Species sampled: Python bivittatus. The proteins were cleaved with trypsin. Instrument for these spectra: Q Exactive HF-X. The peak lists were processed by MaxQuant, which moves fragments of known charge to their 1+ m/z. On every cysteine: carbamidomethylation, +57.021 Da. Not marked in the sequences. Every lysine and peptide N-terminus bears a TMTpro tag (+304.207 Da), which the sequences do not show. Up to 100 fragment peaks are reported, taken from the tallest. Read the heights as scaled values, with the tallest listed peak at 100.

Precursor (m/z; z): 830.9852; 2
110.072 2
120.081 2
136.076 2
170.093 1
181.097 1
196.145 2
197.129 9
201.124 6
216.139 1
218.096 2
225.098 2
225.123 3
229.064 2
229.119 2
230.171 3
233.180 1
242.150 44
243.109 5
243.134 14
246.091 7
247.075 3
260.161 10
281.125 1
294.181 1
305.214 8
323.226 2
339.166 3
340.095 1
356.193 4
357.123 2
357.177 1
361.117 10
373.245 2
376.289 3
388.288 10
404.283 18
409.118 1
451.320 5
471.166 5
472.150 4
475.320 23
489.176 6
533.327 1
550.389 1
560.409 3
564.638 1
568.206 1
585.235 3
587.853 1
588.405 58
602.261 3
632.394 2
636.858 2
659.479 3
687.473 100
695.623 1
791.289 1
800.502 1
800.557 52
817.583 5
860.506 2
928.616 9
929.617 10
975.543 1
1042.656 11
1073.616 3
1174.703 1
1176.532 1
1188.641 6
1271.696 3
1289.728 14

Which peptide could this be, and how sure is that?
VAIVLQNMDIQI, 99%

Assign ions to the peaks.
y2 +QI at 260.161 | y3 +I at 373.245 | b1 +V at 404.283 | b2 +A at 475.320 | b3 +I at 588.405 | b4 +V at 687.473 | b5 +L at 800.557 | b6 +Q at 928.616 | b7 +N at 1042.656 | y2-H2O at 242.150 | y2-NH3 at 243.134 | b9-NH3 at 1271.696 | a1 at 376.289 | a3 at 560.409 | a4 at 659.479 | internal-DI-CO at 201.124 | internal-NM-CO at 218.096 | internal-DI at 229.119 | internal-QN at 243.109 | internal-NM at 246.091 | internal-MD at 247.075 | internal-LQN at 356.193 | internal-DIQ at 357.177 | internal-NMD at 361.117 | internal-QNMD at 489.176 | cleaved tag at 305.214 | b6 iso1 at 929.617